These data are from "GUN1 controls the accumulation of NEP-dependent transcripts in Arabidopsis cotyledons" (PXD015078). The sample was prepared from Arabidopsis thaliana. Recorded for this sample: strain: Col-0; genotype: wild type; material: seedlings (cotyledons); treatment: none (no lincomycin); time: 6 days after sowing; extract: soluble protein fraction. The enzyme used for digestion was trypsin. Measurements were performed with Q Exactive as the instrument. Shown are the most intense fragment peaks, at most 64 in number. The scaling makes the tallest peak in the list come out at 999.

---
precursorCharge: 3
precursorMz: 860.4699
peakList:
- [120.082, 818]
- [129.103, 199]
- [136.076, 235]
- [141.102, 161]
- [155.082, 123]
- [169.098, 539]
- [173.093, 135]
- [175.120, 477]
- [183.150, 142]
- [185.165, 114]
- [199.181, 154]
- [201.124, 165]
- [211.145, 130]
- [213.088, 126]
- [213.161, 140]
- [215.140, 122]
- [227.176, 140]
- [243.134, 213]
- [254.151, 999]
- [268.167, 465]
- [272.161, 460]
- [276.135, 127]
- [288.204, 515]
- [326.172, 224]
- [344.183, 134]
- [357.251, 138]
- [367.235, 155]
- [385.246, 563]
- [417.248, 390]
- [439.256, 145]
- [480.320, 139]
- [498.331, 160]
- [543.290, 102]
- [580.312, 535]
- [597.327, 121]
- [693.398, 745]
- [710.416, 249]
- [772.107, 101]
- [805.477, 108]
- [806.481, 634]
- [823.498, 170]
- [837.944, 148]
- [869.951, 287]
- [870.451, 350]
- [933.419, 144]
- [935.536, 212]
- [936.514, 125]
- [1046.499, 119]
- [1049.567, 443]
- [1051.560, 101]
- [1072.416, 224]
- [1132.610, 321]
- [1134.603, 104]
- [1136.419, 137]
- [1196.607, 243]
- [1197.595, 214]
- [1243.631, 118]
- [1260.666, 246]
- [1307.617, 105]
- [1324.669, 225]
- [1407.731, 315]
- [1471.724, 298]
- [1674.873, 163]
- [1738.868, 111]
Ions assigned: 175.120 -> y1; 288.204 -> y2; 417.248 -> y3; 580.312 -> y4; 693.398 -> y5; 806.481 -> y6; 1049.567 -> y8; 1196.607 -> y9; 1324.669 -> y10; 1471.724 -> y11; 869.951 -> y14++; 173.093 -> b2; 272.161 -> b3; 385.246 -> b4; 498.331 -> b5; 1132.610 -> y9-CH4SO; 1260.666 -> y10-CH4SO; 1407.731 -> y11-CH4SO; 155.082 -> b2-H2O; 254.151 -> b3-H2O; 367.235 -> b4-H2O; 480.320 -> b5-H2O; 710.416 -> b7-H2O; 823.498 -> b8-H2O; 357.251 -> a4; 141.102 -> int(PA-CO); 169.098 -> int(PA); 183.150 -> int(LP-CO); 185.165 -> int(VL-CO); 199.181 -> int(LI-CO); 201.124 -> int(TV); 211.145 -> int(LP); 213.161 -> int(VL); 215.140 -> int(TL); 227.176 -> int(LI); 243.134 -> int(IE); 268.167 -> int(PAV); 276.135 -> int(FQ); 326.172 -> int(IET-H2O); 344.183 -> int(IET); 120.082 -> Imm-F; 136.076 -> Imm-Y; 870.451 -> y14++ isotope
Possible sequences:
  ATVLIETLPAVFQM[Oxidation]NEILYELR [0.99]
Elemental formula: C118H191N27O35S; Calculated mass: 2578.3717 Da; Intensity explained: 82%; Bond coverage: 15 of 21; Observed mass: 2578.388 Da; Order not shown by the fragments: A1-T2, E6-L8, P9-V11, N15-E16